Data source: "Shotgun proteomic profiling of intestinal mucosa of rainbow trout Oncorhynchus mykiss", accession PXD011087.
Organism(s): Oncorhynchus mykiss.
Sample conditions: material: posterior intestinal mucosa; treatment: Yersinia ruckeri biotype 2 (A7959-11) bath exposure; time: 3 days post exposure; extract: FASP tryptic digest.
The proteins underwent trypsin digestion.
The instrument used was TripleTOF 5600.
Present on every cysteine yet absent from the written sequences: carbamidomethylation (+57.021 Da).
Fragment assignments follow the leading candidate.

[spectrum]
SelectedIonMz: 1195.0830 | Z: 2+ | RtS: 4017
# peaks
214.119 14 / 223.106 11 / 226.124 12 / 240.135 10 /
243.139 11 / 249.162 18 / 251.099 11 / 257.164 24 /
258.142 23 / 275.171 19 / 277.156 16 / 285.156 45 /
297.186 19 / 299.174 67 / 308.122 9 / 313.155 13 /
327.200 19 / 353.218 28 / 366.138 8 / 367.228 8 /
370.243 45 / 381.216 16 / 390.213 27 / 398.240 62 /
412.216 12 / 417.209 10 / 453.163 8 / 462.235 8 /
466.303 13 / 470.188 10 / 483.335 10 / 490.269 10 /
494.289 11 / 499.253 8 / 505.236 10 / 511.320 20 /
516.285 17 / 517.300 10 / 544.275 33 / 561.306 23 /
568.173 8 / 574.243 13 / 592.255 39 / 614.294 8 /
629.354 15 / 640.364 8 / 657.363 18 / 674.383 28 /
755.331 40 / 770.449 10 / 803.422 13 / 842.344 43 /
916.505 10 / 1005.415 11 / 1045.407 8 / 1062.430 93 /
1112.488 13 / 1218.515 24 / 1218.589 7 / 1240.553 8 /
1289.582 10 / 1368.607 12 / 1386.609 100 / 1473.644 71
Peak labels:
| m/z | ion |
|---|---|
| 275.17 | y2 |
| 592.26 | y5 |
| 755.33 | y6 |
| 842.34 | y7 |
| 1005.42 | y8 |
| 1062.43 | y9 |
| 1218.52 | y11 |
| 1289.58 | y12 |
| 1386.61 | y13 |
| 1473.64 | y14 |
| 299.17 | b3 |
| 398.24 | b4 |
| 511.32 | b5 |
| 674.38 | b6 |
| 916.51 | b8 |
| 258.14 | y2-NH3 |
| 574.24 | y5-H2O |
| 1045.41 | y9-NH3 |
| 1368.61 | y13-H2O |
| 381.22 | b4-NH3 |
| 494.29 | b5-NH3 |
| 657.36 | b6-NH3 |
| 770.45 | b7-NH3 |
| 370.24 | a4 |
| 214.12 | int NV |
| 223.11 | int YS-CO |
| 251.10 | int YS |
| 277.16 | int LY |
| 285.16 | int ANV |
| 308.12 | int GYS |
| 327.20 | int NVL |
| 453.16 | int SYSD |
Top hit: IANVLYLESPAGVGYSYSDDQK 99%
Molecular formula: C107H161N25O37
Theoretical neutral mass: 2388.1485 Da
Explained intensity: 68%
Observed mass: 2388.151 Da
Order not fixed by the main ion series: I1-N3, L7-E8, G12-V13, S18-D20, Q21-K22